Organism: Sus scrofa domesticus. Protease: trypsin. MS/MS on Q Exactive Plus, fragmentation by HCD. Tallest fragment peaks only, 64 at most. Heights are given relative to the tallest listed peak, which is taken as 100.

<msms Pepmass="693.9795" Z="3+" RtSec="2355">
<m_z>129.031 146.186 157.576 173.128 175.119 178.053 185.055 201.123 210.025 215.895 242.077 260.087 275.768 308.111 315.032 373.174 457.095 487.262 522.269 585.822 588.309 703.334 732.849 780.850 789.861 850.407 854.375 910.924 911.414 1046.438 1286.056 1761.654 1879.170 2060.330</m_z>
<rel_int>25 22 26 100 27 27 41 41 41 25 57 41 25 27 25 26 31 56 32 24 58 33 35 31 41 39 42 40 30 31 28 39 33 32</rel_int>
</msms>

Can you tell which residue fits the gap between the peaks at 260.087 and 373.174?
Gap 113.087: leucine or isoleucine (L/I), residue mass 113.084.

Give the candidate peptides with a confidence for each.
DSGLEDGRESPSFDTPSQR
Estimated probability: 0.99
Next best: none

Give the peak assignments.
175.119 [y1], 487.262 [y4], 588.309 [y5], 703.334 [y6], 850.407 [y7], 789.861 [y14^2], 854.375 [y15^2], 910.924 [y16^2], 260.087 [b3], 373.174 [b4], 1046.438 [b10], 780.850 [y14-H2O^2], 185.055 [b2-H2O], 242.077 [b3-H2O]

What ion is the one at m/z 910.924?
The peak at m/z 910.924 comes from y16^2, that is, the last 16 residues (LEDGRESPSFDTPSQR), charge 2+.